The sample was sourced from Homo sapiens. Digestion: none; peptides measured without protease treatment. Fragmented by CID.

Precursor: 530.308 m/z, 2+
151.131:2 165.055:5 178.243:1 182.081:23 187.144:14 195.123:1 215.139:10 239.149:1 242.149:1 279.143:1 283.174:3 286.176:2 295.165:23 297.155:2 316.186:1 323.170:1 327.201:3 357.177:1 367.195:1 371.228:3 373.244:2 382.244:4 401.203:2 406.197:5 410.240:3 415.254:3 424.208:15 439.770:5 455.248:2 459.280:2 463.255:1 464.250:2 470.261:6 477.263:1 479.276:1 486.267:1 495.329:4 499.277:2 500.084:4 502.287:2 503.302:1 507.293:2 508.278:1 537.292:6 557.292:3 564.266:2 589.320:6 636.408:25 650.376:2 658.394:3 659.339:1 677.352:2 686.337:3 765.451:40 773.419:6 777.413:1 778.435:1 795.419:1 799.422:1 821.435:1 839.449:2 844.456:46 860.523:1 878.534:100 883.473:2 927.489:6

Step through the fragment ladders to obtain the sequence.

A neutral mass of 1058.601 Da follows from the precursor at m/z 530.308 with charge 2+.

y series, reading in from the C-terminus, initial value water plus a proton (19.018):
y1 182.081: +163.063 = Y
y2 295.165: +113.084 = L/I
y3 424.208: +129.043 = E
y4 537.292: +113.084 = L/I
y5 650.376: +113.084 = L/I
y6 778.435: +128.059 = Q
The whole peptide (MH+) lies 281.17 above the last y ion, matching unidentified residues

b ions in order from the N-terminus, measured from a proton (1.007):
b(n) 410.240: +409.233 = unidentified residues
b(n) 636.408: +226.168 = a mass that would fit L/I + L/I
b(n) 765.451: +129.043 = E
b(n) 878.534: +113.083 = L/I
MH+ minus water minus the last b ion: 163.06 = Y

Reading, N- to C-terminus: [281.17 Da]QLLELY (unresolved stretches are given as masses). L = Leu or Ile.

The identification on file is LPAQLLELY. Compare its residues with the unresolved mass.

281.17 Da is LPA, whose residues add up to 281.174.
Whole peptide: calculated 1058.601 Da, measured 1058.601.

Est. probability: 99%
Peaks accounted for: y1 (182.081) | internal QL (242.149) | y2 (295.165) | internal PAQ (297.155) | a4 (382.244) | y3-H2O (406.197) | b4 (410.240) | y3 (424.208) | y4 (537.292) | b6 (636.408) | y5 (650.376) | b7 (765.451) | y6 (778.435) | b8-H2O (860.523) | b8 (878.534)